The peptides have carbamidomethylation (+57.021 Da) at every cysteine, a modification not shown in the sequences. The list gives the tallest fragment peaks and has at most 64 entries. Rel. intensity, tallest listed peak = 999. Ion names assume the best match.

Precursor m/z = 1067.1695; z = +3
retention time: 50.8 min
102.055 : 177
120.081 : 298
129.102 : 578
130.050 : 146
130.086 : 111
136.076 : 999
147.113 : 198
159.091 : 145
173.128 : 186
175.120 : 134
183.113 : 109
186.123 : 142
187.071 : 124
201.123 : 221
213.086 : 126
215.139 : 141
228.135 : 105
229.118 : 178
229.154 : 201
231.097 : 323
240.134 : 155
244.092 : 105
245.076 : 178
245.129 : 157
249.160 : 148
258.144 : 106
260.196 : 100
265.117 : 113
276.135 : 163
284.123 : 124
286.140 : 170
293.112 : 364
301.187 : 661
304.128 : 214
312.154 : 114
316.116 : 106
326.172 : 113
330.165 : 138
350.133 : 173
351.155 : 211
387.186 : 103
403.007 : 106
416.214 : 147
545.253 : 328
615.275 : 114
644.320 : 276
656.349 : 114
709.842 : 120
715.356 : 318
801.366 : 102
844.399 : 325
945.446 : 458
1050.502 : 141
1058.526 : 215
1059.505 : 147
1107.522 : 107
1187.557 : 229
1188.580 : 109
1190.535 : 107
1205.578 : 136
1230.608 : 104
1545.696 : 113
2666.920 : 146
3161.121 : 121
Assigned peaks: [(102.055, "Imm-E"), (129.102, "y1-H2O"), (130.086, "y1-NH3"), (136.076, "Imm-Y"), (147.113, "y1"), (240.134, "internal-GVT-H2O"), (258.144, "internal-GVT"), (286.140, "internal-GLD"), (301.187, "y3"), (312.154, "internal-VTE-H2O"), (330.165, "internal-VTE"), (350.133, "internal-YEG"), (387.186, "internal-EGVT"), (416.214, "y4"), (545.253, "y5"), (644.320, "y6"), (656.349, "b6"), (709.842, "b13-NH3++"), (715.356, "y7"), (844.399, "y8"), (945.446, "y9"), (1058.526, "y10"), (1187.557, "y11"), (1188.580, "b11-NH3"), (1205.578, "b11")]
Call: KLGLDETYEGVTEVEGEYELTEAVEDGPK
Estimated probability: 0.90
Formula: C139H215N31O55
Calculated monoisotopic mass: 3198.4980 Da
Precursor error: -3.5 ppm
Cleavages seen: 12 of 28
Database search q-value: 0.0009
Observed mass: 3198.487 Da
Residues the ladder does not order: K1-E6, T7-V11, T12-Y18, G27-P28

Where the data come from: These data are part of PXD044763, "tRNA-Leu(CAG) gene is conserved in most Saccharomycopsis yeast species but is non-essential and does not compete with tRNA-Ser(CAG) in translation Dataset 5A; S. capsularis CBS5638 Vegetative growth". The biological source of the sample is Saccharomycopsis capsularis. The study asks whether the tRNA-Leu(CAG) gene retained in Saccharomycopsis yeasts takes part in translation of CUG codons, which are normally read as serine. This dataset holds proteomics of S. capsularis strain CBS5638 grown vegetatively, with peptide fractions and a whole cell lysate analysed to check whether CUG sites are translated as Ser or Leu. For digestion, trypsin was used. Tandem mass spectra were obtained on Q Exactive by means of HCD fragmentation.